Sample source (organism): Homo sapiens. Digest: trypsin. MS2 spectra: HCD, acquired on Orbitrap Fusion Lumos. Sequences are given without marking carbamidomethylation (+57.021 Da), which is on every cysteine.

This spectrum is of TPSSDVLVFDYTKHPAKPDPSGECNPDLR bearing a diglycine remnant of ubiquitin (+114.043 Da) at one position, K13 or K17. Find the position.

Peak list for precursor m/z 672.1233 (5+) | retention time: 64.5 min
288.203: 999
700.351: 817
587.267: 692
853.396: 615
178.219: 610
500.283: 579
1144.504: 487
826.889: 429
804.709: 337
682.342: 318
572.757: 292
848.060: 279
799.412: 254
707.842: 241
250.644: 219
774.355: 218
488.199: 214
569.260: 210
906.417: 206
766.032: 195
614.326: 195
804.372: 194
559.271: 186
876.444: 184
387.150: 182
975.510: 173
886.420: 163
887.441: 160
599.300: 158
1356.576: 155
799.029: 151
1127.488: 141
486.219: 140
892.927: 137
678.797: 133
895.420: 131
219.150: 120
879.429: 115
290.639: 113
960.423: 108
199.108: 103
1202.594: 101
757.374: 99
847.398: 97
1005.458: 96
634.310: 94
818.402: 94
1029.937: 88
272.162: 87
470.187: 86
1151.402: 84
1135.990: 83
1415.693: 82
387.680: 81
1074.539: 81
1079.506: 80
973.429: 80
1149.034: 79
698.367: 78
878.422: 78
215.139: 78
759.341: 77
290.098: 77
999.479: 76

The site is K13, that is, TPSSDVLVFDYTK(gg)HPAKPDPSGECNPDLR. y15^2 at 826.889 and y16^2 at 895.420: consistent with K13, not with K17.

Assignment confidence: 99%
Identified fragments: b2 (199.108) | y4^2 (250.644) | y2 (288.203) | int SSD (290.098) | int PSSD (387.150) | y6^2 (387.680) | b5-H2O (470.187) | int PSSDV (486.219) | b5 (488.199) | y4 (500.283) | a6 (559.271) | b6-H2O (569.260) | y10^2 (572.757) | b6 (587.267) | int PSSDVL (599.300) | y5 (614.326) | y12^2 (678.797) | b7-H2O (682.342) | b7 (700.351) | y19^3 (766.032) | y6 (774.355) | b8 (799.412) | y20^3 (804.372) | y20^3 M+1 (804.709) | y15^2 (826.889) | y21^3 (853.396) | y22^3 (886.420) | b15-NH3^2 (892.927) | y16^2 (895.420) | y8 (960.423) | y10-NH3 (1127.488) | y10 (1144.504) | y12 (1356.576)